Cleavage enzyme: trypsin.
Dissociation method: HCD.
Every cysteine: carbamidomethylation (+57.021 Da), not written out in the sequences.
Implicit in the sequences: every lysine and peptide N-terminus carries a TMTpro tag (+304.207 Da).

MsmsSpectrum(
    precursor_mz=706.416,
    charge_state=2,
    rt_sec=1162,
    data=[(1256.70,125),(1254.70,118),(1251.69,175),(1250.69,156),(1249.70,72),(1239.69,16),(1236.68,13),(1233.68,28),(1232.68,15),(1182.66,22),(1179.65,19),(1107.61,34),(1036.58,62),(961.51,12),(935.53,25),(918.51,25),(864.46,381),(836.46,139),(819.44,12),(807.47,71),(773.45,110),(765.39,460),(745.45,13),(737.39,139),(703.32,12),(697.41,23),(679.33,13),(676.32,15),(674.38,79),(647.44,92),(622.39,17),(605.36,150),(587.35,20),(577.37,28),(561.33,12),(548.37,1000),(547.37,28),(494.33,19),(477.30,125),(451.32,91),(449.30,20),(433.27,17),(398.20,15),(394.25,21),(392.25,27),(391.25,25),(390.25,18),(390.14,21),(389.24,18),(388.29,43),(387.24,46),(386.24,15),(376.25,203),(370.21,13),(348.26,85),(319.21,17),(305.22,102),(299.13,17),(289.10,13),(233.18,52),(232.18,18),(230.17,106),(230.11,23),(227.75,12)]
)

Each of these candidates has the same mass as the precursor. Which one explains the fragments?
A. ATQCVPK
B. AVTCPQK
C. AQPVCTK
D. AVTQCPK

Answer A: ATQCVPK. Matched b and y ions by option: 12 for A, 5 for B, 4 for C and 7 for D.

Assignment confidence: 0.99
Annotation: y_2 (548.37); b_4 (765.39); b_5 (864.46); b_1 (376.25); b_3 (605.36); a_5 (836.46); a_4 (737.39); b_2 (477.30); cleaved tag (305.22); y_3 (647.44); y_1 (451.32); a_1 (348.26); y_4 (807.47); y_6 (1036.58); a_3 (577.37); y_5-NH3 (918.51); y_5 (935.53); TQ internal (230.11); p-H2O^2 (697.41); TQC internal (390.14); b_3-H2O (587.35); a_2 (449.30); QC internal (289.10); b_6 (961.51)